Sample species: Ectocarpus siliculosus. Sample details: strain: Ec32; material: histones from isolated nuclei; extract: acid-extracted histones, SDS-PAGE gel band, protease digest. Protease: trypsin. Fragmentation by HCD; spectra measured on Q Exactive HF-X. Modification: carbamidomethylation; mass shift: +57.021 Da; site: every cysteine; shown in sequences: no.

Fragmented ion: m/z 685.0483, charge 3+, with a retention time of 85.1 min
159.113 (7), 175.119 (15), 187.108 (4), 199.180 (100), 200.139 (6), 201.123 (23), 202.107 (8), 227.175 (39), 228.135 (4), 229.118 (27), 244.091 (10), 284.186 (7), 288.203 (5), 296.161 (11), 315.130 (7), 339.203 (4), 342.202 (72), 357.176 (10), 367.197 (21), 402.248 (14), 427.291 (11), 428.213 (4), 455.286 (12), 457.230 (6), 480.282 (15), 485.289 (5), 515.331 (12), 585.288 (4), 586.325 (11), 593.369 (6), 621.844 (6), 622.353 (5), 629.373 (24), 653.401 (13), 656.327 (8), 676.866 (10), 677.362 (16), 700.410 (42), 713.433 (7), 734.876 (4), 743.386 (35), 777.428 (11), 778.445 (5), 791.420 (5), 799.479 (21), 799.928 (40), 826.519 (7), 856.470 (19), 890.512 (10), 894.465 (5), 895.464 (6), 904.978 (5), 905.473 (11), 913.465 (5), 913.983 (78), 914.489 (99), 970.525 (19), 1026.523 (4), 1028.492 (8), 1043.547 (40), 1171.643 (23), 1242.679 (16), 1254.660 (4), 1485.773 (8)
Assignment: LLDIIDQAKEDVANINLR
Probability: 99%
Close rivals: none found
Mods: none
Precursor mass error: +0.8 ppm
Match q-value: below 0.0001
Protein: N/a (Esi_0078_0085, D8LT11)
Residues whose order the peaks leave open: D6-Q7, E10-D11
Fragment annotation:
* 175.119 = y1
* 288.203 = y2
* 402.248 = y3
* 515.331 = y4
* 629.373 = y5
* 700.410 = y6
* 799.479 = y7
* 1043.547 = y9
* 1171.643 = y10
* 586.325 = y10++
* 1242.679 = y11
* 621.844 = y11++
* 1485.773 = y13
* 743.386 = y13++
* 799.928 = y14++
* 856.470 = y15++
* 913.983 = y16++
* 970.525 = y17++
* 227.175 = b2
* 342.202 = b3
* 455.286 = b4
* 1254.660 = b11
* 677.362 = b12++
* 1026.523 = y9-NH3
* 676.866 = y12-H2O++
* 734.876 = y13-NH3++
* 791.420 = y14-NH3++
* 904.978 = y16-H2O++
* 905.473 = y16-NH3++
* 199.180 = a2
* 427.291 = a4
* 200.139 = int(AK)
* 201.123 = int(LD-CO)
* 228.135 = int(NI)
* 229.118 = int(LD)
* 244.091 = int(DQ)
* 315.130 = int(DQA)
* 357.176 = int(IDQ)
* 428.213 = int(IDQA)
* 457.230 = int(DIID)
* 914.489 = y16++ 13C